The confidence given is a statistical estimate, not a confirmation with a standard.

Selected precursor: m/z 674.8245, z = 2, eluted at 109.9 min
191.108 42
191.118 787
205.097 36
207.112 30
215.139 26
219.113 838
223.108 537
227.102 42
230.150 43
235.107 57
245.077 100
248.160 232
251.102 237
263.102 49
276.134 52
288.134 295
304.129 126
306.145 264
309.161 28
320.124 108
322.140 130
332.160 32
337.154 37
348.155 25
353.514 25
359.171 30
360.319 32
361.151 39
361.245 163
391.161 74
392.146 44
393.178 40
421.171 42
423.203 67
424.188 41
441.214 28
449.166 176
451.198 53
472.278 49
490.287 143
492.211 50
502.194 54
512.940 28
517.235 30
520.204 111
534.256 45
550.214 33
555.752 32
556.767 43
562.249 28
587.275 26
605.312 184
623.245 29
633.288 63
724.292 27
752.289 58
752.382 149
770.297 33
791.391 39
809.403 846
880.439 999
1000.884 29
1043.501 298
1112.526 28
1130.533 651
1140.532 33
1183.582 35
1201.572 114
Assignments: 248.160 is y2 +TK, 361.245 is y3 +I, 490.287 is y4 +E, 605.312 is y5 +D, 752.382 is y6 +F, 809.403 is y7 +G, 880.439 is y8 +A, 1043.501 is y9 +Y, 1130.533 is y10 +S, 1201.572 is y11 +A, 219.113 is b2 +FA, 306.145 is b3 +S, 230.150 is y2-H2O, 472.278 is y4-H2O, 791.391 is y7-H2O, 1112.526 is y10-H2O, 556.767 is y10-H2O²⁺, 288.134 is b3-H2O, 451.198 is b4-H2O, 191.118 is a2, 205.097 is internal-GF, 207.112 is internal-YA-CO, 215.139 is internal-IT, 223.108 is internal-SY-CO, 235.107 is internal-YA, 245.077 is internal-DE, 251.102 is internal-SY, 263.102 is internal-FD, 276.134 is internal-AGF, 304.129 is internal-ASY-H2O, 320.124 is internal-GFD, 322.140 is internal-ASY, 391.161 is internal-AGFD, 392.146 is internal-FDE, 393.178 is internal-ASYA, 449.166 is internal-GFDE
Ranking:
1) FASYAGFDEITK (prob. 99%)
Modified residues: none | Cleavages seen: 10 of 11 | Protein match: Large ribosomal subunit protein uL2 (rplB, Q8KAH5) | Position in protein: 15-26 | Species: Chlorobaculum tepidum | Measured neutral mass: 1347.634 Da | Order not fixed by the main ion series: T11-K12

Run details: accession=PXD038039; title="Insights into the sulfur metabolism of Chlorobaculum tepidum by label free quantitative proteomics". Taxon: Chlorobaculum tepidum TLS. Sample details: material: whole cell lysate; time: 40 hours post incubation. The proteins were cleaved with trypsin. Fragmented by HCD.